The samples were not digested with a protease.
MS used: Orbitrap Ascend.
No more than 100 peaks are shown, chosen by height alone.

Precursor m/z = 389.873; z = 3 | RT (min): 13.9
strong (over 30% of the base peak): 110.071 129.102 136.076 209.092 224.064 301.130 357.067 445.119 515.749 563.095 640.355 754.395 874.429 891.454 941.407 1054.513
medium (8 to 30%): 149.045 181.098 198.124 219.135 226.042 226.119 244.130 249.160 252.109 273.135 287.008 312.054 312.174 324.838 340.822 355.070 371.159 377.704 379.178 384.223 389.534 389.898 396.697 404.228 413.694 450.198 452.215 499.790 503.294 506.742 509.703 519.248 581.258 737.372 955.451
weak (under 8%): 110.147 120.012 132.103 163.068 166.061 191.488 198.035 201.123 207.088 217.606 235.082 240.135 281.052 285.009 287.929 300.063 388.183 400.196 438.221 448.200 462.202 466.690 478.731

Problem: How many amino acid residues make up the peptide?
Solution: 9 amino acid residues.

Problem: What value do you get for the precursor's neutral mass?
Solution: Using (m/z − 1.00728) × 3, the mass is 1166.597 Da.

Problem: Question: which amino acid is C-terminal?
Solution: Valine (V)

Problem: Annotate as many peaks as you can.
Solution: 219.14 -> y2 +TV | 503.29 -> y4 +QR | 640.36 -> y5 +H | 754.40 -> y6 +N | 377.70 -> y6 2+ | 891.45 -> y7 +H | 1054.51 -> y8 +Y | 201.12 -> y2-H2O | 737.37 -> y6-NH3 | 874.43 -> y7-NH3 | 519.25 -> y8-NH3 2+ | 388.18 -> b6-H2O 2+ | 249.16 -> a2 | 252.11 -> internal-HN | 273.14 -> internal-YH-CO | 301.13 -> internal-YH | 110.07 -> Imm-H | 136.08 -> Imm-Y

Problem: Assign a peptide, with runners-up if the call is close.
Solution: {"LYHNHQRTV": "very high"}

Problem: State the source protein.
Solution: DNA repair protein RAD50 (RAD50, Q92878), residues 307 to 315.